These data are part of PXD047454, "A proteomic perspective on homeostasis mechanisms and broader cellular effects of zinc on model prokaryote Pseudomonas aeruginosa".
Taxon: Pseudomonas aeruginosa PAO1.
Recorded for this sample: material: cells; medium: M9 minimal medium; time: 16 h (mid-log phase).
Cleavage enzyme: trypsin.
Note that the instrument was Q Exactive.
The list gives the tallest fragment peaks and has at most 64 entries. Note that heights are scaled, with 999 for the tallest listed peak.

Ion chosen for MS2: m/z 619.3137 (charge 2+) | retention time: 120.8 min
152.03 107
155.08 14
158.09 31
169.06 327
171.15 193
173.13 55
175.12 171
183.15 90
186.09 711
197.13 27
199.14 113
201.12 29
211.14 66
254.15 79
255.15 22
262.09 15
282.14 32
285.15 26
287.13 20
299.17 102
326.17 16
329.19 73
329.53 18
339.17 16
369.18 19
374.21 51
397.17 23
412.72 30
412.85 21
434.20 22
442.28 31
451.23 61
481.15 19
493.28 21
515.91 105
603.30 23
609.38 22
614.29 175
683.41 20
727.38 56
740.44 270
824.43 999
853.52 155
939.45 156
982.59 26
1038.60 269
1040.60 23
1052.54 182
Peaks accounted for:
mz,ion
158.09,a2
169.06,b2-NH3
175.12,y1
183.15,internal PI-CO
186.09,b2
211.14,internal PI
282.14,b3-NH3
287.13,y2-NH3
299.17,b3
326.17,internal LDP
374.21,internal PIY
397.17,b4-NH3
412.72,y6²⁺
434.20,y3-NH3
451.23,y3
614.29,y4
727.38,y5
824.43,y6
939.45,y7
1052.54,y8
First choice: GQLDPIYFER
Confidence in the match: 99%
Modifications: none | Molecular formula: C57H84N14O17 | Precursor error: -0.8 ppm | Share of listed intensity explained: 65% | From protein: UDP-N-acetylmuramate--L-alanine ligase (murC, Q9HW02) | Position in protein: 424-433 | Organism: Pseudomonas aeruginosa | Neutral mass: 1236.613 Da | Order not shown by the fragments: G1-Q2, F8-E9
Probable second peptide in the scan: VVGQLGQILGPR, 2+, precursor 618.87. Ions: b2 199.14, y3 329.19, y4 442.28, y6 683.41, y7 740.44, y8 853.52, y10 1038.60